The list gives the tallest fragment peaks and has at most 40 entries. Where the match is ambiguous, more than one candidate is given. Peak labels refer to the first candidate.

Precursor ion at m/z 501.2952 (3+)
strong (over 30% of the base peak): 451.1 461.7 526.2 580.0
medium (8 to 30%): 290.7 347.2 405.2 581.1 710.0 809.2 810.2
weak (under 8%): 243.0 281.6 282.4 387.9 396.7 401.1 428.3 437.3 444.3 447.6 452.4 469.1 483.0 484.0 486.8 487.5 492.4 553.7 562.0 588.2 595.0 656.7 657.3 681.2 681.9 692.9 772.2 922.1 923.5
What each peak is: b5^2 461.7, b6^2 526.2, y2 580.0, y1 451.1, b4 809.2, y3^2 347.2, b4^2 405.2, y2^2 290.7, b4+i 810.2, b3 710.0, b5 922.1
Putative IDs: {"(tmtpro)-EFEVIEK(tmtpro)": "75%", "(tmtpro)-FLDELEK(tmtpro)": "20%"}
More than one sequence is compatible with the scan.
Precursor neutral mass: 1500.864 Da

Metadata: The biological source of the sample is Bacillus phage SPO1. Sample conditions: material: phage-infected cell lysate; extract: soluble protein after heat treatment (PISA); multiplexed conditions: buffer control, 3′3′-cGAMP 200 µM, 3′3′-cGG 200 µM; heat gradient 48–58 °C. Protein cleavage by trypsin. Instrument used: Orbitrap Eclipse. Fragmentation used: CID. Fragment tolerance: 0.5 m/z.